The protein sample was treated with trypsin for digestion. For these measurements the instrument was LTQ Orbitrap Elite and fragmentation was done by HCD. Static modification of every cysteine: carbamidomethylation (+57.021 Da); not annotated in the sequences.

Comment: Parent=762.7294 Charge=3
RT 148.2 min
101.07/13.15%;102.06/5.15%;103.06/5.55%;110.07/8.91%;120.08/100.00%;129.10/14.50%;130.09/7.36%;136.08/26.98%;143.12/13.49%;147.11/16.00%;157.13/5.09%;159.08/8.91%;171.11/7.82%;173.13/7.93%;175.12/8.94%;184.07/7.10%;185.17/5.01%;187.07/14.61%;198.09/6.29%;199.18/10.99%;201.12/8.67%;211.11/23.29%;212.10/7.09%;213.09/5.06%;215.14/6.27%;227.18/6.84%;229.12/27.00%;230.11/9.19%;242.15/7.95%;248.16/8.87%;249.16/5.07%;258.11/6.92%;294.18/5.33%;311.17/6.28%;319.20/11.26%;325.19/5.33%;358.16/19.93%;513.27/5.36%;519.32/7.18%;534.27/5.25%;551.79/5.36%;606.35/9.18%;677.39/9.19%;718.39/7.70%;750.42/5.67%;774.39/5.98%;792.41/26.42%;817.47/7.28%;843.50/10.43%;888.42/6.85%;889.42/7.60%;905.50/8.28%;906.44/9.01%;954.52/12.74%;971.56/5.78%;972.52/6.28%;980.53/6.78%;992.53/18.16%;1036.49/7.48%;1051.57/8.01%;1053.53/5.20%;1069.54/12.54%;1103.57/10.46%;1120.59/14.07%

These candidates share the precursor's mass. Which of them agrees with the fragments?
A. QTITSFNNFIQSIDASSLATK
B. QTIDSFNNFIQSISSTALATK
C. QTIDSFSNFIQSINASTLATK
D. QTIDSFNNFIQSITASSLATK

A
b and y ion matches: 12 for A, 4 for B, 4 for C and 7 for D.

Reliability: confident, 99%
What each peak is:
- a1, 101.07
- immonium F, 120.08
- y1-H2O, 129.10
- y1-NH3, 130.09
- y1, 147.11
- int. AS, 159.08
- int. SI-CO, 173.13
- int. DA, 187.07
- int. SI, 201.12
- b2-H2O, 212.10
- b2-NH3, 213.09
- int. TI, 215.14
- int. ID, 229.12
- b2, 230.11
- int. IQ, 242.15
- y2, 248.16
- y3, 319.20
- b3-H2O, 325.19
- b5-H2O, 513.27
- y5, 519.32
- y11-H2O^2+, 551.79
- y6, 606.35
- y7, 677.39
- y8-H2O, 774.39
- y8, 792.41
- b8-H2O, 888.42
- b8-NH3, 889.42
- y9, 905.50
- b8, 906.44
- y10, 992.53
- b9-NH3, 1036.49
- y11-NH3, 1103.57
- y11, 1120.59